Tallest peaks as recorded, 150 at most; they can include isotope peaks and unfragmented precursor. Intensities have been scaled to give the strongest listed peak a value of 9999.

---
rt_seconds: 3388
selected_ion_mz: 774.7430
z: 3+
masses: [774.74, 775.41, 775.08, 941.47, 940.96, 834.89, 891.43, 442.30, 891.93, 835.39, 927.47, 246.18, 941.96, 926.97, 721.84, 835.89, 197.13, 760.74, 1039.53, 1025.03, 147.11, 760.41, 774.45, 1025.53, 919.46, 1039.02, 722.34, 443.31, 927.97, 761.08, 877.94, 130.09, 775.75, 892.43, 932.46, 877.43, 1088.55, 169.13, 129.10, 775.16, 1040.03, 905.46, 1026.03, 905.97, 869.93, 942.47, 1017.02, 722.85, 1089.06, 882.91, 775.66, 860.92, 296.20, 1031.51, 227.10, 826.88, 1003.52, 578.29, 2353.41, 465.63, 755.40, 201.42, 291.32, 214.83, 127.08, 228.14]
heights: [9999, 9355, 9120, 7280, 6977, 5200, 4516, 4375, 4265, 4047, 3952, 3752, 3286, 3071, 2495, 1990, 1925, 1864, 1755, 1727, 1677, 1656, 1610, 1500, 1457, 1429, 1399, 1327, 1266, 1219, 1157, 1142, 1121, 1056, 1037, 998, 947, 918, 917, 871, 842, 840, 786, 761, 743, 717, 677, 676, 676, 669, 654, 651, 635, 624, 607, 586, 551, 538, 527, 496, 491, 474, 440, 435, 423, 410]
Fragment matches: -
Best candidate: unidentified
Precursor neutral mass: 2321.207 Da

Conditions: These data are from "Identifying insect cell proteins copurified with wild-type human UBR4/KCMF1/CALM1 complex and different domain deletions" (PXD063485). The specimen is from Trichoplusia ni. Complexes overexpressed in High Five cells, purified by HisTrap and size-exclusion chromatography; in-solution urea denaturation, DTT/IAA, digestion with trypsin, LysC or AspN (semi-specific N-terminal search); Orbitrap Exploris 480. Sample conditions: strain: High Five cells; material: purified recombinant human UBR4/KCMF1/CALM1 complex with copurified insect proteins; extract: HisTrap affinity and size-exclusion purification. Protein cleavage by trypsin. These are HCD spectra acquired on Orbitrap Exploris 480.